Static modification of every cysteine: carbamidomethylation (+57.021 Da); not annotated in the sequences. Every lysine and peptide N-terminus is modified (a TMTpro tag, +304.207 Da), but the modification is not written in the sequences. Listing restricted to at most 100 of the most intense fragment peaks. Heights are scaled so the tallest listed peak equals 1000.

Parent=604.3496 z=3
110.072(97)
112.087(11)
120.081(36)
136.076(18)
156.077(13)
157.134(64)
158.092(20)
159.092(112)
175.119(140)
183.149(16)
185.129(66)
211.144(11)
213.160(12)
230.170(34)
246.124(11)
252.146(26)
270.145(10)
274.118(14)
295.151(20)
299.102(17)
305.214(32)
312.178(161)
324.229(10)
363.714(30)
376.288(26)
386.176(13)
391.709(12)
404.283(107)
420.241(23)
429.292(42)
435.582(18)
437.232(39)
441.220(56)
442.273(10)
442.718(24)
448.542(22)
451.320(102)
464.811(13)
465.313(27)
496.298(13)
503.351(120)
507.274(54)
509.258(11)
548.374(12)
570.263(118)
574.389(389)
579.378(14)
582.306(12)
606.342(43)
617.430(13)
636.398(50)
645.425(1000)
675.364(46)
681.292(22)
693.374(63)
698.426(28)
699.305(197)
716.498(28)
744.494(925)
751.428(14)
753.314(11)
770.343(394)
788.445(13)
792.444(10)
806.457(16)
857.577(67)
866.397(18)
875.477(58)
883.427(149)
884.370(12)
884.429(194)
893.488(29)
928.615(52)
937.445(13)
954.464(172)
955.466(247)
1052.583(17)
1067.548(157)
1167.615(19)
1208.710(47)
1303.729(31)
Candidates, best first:
#1 VVAAVIALAEEEHR	firm, 99%
Chemical formula: C74[13C]7H136N20[15N]2O24 | Error: -0.2 ppm | Share of listed intensity explained: 73% | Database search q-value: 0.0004
What each peak is: {"110.072": "imm(H)", "112.087": "imm(R-NH3)", "157.134": "int IA-CO", "158.092": "y1-NH3", "175.119": "y1", "185.129": "int IA", "213.160": "int VI", "295.151": "y2-NH3", "305.214": "tag ion", "312.178": "y2", "376.288": "a1", "404.283": "b1", "441.220": "y3", "503.351": "b2", "570.263": "y4", "574.389": "b3", "617.430": "a4", "645.425": "b4", "681.292": "y5-H2O", "699.305": "y5", "716.498": "a5", "744.494": "b5", "753.314": "y6-NH3", "770.343": "y6", "857.577": "b6", "866.397": "y7-NH3", "883.427": "y7", "928.615": "b7", "937.445": "y8-NH3", "954.464": "y8", "1067.548": "y9"}

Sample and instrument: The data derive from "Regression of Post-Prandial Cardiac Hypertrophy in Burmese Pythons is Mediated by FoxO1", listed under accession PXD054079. The biological source of the sample is Python bivittatus. Experimental condition: material: heart ventricle tissue; mixed: pooled feeding timepoints (TMT multiplex). Peptides were generated by digestion with trypsin. The mass spectrometer was Q Exactive HF-X. Multiply charged fragments may be listed at their singly charged m/z, since the data were charge-deconvoluted.